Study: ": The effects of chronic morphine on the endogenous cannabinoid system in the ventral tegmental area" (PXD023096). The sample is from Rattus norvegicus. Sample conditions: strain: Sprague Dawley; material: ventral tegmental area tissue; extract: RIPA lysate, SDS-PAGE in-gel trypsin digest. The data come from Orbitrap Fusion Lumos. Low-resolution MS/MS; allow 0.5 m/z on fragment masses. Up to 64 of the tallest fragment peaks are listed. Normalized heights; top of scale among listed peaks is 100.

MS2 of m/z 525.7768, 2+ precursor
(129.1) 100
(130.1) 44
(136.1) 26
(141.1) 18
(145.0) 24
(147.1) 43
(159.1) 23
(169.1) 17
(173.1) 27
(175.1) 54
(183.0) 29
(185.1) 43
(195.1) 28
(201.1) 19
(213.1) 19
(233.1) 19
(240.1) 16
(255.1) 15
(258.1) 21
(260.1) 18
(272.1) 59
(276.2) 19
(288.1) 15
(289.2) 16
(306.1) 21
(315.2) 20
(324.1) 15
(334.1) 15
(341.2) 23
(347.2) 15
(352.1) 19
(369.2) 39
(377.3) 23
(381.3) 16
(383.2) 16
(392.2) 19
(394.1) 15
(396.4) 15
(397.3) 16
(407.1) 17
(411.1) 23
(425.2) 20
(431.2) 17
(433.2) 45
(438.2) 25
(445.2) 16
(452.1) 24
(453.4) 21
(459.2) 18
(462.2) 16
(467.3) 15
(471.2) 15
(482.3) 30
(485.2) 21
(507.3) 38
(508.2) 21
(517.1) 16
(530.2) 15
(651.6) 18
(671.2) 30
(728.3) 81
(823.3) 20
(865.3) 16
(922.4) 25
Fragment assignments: 175.1 -> y1 +R, 482.3 -> y8^2, 159.1 -> b2 +SA, 272.1 -> b3 +L, 369.2 -> b4 +P, 258.1 -> y2-H3PO4, 433.2 -> y8-H3PO4^2, 141.1 -> b2-H2O, 507.3 -> b5-H2O
Suggested sequence: SALPRAVT[Phospho]R
P(correct): 98%
Modified residues: phosphorylation on T8 | Chemical formula: C41H76N15O15P | Mass error: +0.7 ppm | Backbone bonds with an ion: 5 of 8 | Residues whose order the peaks leave open: R5-T8